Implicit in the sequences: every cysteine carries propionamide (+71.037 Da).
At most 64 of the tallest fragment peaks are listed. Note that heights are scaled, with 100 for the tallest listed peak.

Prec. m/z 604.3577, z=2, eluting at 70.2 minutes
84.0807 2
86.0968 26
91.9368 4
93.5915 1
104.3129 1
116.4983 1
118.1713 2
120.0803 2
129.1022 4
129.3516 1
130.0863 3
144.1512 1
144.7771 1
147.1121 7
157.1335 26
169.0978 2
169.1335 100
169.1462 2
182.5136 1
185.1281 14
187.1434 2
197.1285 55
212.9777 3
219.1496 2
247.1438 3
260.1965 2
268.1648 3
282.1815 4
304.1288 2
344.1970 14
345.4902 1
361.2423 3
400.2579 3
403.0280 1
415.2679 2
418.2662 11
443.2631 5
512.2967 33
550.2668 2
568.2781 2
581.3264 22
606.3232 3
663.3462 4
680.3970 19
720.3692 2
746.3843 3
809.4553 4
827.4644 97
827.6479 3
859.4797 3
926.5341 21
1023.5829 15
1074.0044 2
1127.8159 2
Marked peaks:
169.1335  int. PV-CO
827.4644  y7+
197.1285  int. PV
512.2967  y9++
86.0968  immonium L/I
157.1335  a2+
581.3264  y5+
926.5341  y8+
680.3970  y6+
1023.5829  y9+
344.1970  int. PVF
185.1281  b2+
418.2662  y4+
147.1121  y1+
443.2631  int. PVFV
809.4553  y7-H2O+
129.1022  y1-H2O+
282.1815  b3+
663.3462  int. PVFVYG
400.2579  y4-H2O+
361.2423  y3+
247.1438  int. VF
130.0863  y1-NH3+
606.3232  int. PVFVY
268.1648  int. APV
260.1965  y2+
219.1496  int. VF-CO
120.0803  immonium F
169.0978  int. AP
84.0807  immonium K-NH3
Possible peptides:
* LAPVFVYGTLK	very high
Calculated mass: 1206.7012 Da; Mass error: -0.3 ppm; Share of listed intensity explained: 92%; Cleavages seen: 9 of 10; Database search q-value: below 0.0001; Protein match: Gamma-glutamylaminecyclotransferase (GGACT, Q0VFX9); Location: 26-36; Protein's organism: Bos taurus; Measured neutral mass: 1206.701 Da; Order not fixed by the main ion series: L1-A2

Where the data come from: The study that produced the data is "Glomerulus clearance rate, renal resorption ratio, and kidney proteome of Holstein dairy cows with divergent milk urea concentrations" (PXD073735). Sample species: Bos taurus. Sample conditions: strain: German Holstein; material: kidney cortex and medulla; medium: total mixed ration, 15% crude protein. The protease here was trypsin. Tandem mass spectra were obtained on Q Exactive HF.